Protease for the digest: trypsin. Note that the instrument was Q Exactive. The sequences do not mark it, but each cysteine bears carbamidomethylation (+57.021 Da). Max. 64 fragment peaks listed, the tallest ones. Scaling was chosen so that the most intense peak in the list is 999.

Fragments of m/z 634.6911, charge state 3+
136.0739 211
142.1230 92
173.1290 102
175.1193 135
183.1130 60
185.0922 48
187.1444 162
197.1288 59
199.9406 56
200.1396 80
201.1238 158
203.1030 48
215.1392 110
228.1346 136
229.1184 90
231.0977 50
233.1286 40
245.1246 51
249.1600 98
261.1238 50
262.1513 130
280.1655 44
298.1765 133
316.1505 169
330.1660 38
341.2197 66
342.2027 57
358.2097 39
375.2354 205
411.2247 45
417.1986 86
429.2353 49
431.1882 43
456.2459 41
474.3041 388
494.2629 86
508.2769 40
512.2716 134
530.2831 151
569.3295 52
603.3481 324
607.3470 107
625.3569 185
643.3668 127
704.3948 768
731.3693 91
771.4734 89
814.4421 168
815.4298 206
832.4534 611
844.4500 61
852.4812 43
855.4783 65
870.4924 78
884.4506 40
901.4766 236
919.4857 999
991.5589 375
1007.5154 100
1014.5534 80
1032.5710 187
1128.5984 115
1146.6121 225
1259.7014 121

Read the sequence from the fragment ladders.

The neutral mass calculated from the precursor m/z 634.6911 and charge 3+ is 1901.051 Da.

y ladder, read from the C-terminal end, beginning with water plus a proton (19.018):
y1 175.1193: +156.1015 = R
y2 262.1513: +87.0320 = S
y3 375.2354: +113.0841 = L/I
y4 474.3041: +99.0687 = V
y5 603.3481: +129.0440 = E
y6 704.3948: +101.0467 = T
y7 832.4534: +128.0586 = Q
y8 919.4857: +87.0323 = S
y9 1032.5710: +113.0853 = L/I
y10 1146.6121: +114.0411 = N
y11 1259.7014: +113.0893 = L/I
Last y ion to MH+: 642.36 = an open gap

b ladder as read from the N-terminus, with a proton (1.007) as the base:
b2 215.1392: +214.1319 = a gap that fits L/I + T (order open)
b(n) 530.2831: +315.1439 = an open gap
b(n) 643.3668: +113.0837 = L/I
b(n) 870.4924: +227.1256 = a gap that fits A + R, or L/I + N, or Q + V (order open)

That gives [214.1319][315.1439]LLNLSQTEVLSR; these steps do not settle the rest. Each L may be isoleucine.

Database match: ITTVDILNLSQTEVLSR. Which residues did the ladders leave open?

214.1319: IT, 214.132 by calculation
315.1439: TVD, 315.143 by calculation
Peptide mass: 1901.047 Da (calculated).

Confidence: firm
Matched peaks:
int. TV-CO 173.1290
y1 175.1193
int. TV-H2O 183.1130
int. TT-H2O 185.0922
a2 187.1444
b2-H2O 197.1288
int. LN-CO 200.1396
int. TV 201.1238
int. TT 203.1030
b2 215.1392
int. LN 228.1346
int. DI 229.1184
int. TE 231.0977
y2-NH3 245.1246
y2 262.1513
b3-H2O 298.1765
int. TVD 316.1505
int. TEV 330.1660
int. ILN 341.2197
int. DIL 342.2027
y3-NH3 358.2097
y3 375.2354
int. TTVD 417.1986
int. TVDI 429.2353
int. DILN 456.2459
y4 474.3041
y9-NH3 2+ 508.2769
b5-H2O 512.2716
b5 530.2831
y5 603.3481
b6-H2O 625.3569
b6 643.3668
y6 704.3948
y7-H2O 814.4421
y7-NH3 815.4298
y7 832.4534
b8-H2O 852.4812
b8 870.4924
y8-H2O 901.4766
y8 919.4857
y9-H2O 1014.5534
y9 1032.5710
y10-H2O 1128.5984
y10 1146.6121
y11 1259.7014